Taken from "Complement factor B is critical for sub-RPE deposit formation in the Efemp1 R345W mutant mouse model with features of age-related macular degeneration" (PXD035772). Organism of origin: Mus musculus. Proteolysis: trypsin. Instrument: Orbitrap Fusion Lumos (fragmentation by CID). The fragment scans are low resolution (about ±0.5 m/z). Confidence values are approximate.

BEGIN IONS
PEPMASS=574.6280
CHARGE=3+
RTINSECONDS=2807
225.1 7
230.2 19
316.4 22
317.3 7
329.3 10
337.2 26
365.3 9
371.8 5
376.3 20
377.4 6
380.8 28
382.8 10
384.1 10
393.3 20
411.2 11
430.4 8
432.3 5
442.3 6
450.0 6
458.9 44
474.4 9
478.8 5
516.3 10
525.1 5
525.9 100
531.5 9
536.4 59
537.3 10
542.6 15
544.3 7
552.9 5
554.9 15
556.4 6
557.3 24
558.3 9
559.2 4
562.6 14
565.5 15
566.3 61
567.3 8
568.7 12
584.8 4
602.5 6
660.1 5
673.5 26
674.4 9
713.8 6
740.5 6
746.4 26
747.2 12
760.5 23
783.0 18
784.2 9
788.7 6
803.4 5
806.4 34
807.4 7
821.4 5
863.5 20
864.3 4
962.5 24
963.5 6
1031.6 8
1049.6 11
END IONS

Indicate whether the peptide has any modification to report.
Yes, as follows: a TMT 6/10/11-plex tag on the N-terminus, carbamidomethylation on C4, carbamidomethylation on C10 and a TMT 6/10/11-plex tag on K11.

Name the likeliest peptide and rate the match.
[TMT6plex]-SLTC[Carbamidomethyl]DGVSHC[Carbamidomethyl]K[TMT6plex] (0.99)

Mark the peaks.
536.4  y2
458.9  y6++
806.4  b5
380.8  y4++
673.5  y3
962.5  b7
760.5  y4
863.5  b6
376.3  y1
568.7  p-H2O+++
1049.6  b8
537.3  y2 M+1
516.3  y7++ or b8-H2O++
531.5  b3
674.4  y3 M+1
430.4  y5++ or b2
807.4  b5 M+1
377.4  y1 M+1
963.5  b7 M+1
432.3  b6++
584.8  b9-H2O++
864.3  b6 M+1

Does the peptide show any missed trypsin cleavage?
Missed sites: 0.

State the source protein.
Prolow-density lipoprotein receptor-related protein 1 (Lrp1, Q91ZX7), residues 2542 to 2552.